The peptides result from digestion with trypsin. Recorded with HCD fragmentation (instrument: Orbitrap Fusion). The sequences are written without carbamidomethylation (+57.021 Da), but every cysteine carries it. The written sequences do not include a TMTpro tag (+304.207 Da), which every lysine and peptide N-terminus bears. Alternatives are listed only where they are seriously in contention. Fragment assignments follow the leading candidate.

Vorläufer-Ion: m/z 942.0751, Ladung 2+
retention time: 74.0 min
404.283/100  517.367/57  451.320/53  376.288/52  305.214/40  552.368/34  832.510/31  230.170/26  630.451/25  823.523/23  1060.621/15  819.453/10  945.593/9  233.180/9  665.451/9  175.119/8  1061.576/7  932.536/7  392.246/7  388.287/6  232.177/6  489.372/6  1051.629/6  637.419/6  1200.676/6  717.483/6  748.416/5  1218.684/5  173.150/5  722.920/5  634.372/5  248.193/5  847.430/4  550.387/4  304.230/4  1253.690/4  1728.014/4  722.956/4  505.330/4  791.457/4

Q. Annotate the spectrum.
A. 451.320 y1, 552.368 y2, 665.451 y3, 823.523 y5, 1051.629 y7, 1253.690 y9, 404.283 b1, 517.367 b2, 630.451 b3, 717.483 b4, 832.510 b5, 945.593 b6, 1060.621 b7, 1218.684 b9, 1200.676 b9-H2O, 376.288 a1, 489.372 a2, 305.214 cleaved tag

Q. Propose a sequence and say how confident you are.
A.
#1 VIISDIDGTITK 99%
Probably mixed in: SLENAIEWSVK/2 at m/z 942.54, with 505.330 b2, 550.387 y2, 634.372 b3, 637.419 y3, 748.416 b4, 819.453 b5, 932.536 b6, 1061.576 b7